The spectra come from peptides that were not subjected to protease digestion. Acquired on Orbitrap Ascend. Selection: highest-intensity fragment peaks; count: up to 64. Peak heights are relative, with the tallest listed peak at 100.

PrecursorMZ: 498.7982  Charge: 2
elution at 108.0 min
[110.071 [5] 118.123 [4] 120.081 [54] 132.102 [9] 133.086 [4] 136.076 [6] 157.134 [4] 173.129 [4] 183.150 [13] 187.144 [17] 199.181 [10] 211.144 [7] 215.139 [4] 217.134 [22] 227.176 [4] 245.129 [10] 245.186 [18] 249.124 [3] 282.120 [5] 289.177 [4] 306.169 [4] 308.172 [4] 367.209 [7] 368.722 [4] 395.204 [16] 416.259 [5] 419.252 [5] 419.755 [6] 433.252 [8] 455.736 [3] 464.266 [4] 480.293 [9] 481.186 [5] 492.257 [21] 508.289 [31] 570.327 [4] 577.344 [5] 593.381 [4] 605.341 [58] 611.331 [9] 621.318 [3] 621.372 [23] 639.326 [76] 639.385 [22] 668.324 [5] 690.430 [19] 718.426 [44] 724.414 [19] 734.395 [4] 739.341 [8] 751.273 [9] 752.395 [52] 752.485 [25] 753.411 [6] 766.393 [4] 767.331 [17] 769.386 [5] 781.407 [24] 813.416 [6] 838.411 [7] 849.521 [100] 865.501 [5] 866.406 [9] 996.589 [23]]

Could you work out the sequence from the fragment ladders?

The neutral mass of the precursor (m/z 498.7982, 2+) is 995.582 Da.

y fragments, read from the C-terminus, starting with one water and one proton (19.018):
y1 132.102: +113.084 = L/I
y2 245.186: +113.084 = L/I
y? 639.385: +394.199 = an unresolved gap
y? 849.521: +210.136 = a gap, perhaps L/I + P
Delta mass, final y ion to intact peptide (MH+): 147.07 = F

b ladder (N-terminus first), start = proton (1.007):
b2 245.129: +244.122 = a gap, perhaps F + P, or L/I + M
b? 639.326: +394.197 = an unresolved gap
b? 865.501: +226.175 = tentatively L/I + L/I
Between the last b ion and the whole peptide (MH+ - H2O): 113.08 = L/I

Given the precursor mass, the b ion at 245.129 and the y ion at 849.521 break bonds that are 97.05 apart: P
Given the precursor mass, the b ion at 245.129 and the y ion at 639.385 break bonds that are 113.08 apart: L/I
Given the precursor mass, the b ion at 639.326 and the y ion at 639.385 break bonds that are 281.11 apart: an unresolved gap
Given the precursor mass, the b ion at 639.326 and the y ion at 245.186 break bonds that are 113.08 apart: L/I

These singly charged ions give only part of the sequence: FPL{281.11}LLL. Mass does not tell L from I, so L stands for either.

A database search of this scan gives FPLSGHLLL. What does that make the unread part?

- SGH: calculated 281.112, observed 281.11
Whole peptide: calculated 995.580 Da, measured 995.582.

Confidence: near certain
Fragment matches:
- immonium H, 110.07
- immonium F, 120.08
- y1, 132.10
- PL-CO internal, 183.15
- PL internal, 211.14
- a2, 217.13
- y2-H2O, 227.18
- b2, 245.13
- y2, 245.19
- SGH internal, 282.12
- GHL internal, 308.17
- LSGH internal, 395.20
- y8-H2O^2, 416.26
- b8^2, 433.25
- PLSGH internal, 492.26
- PLSGHL internal, 605.34
- a6, 611.33
- b6-H2O, 621.32
- y6-H2O, 621.37
- b6, 639.33
- y6, 639.39
- b7-H2O, 734.40
- y8, 849.52
- b8, 865.50
- parent, 996.59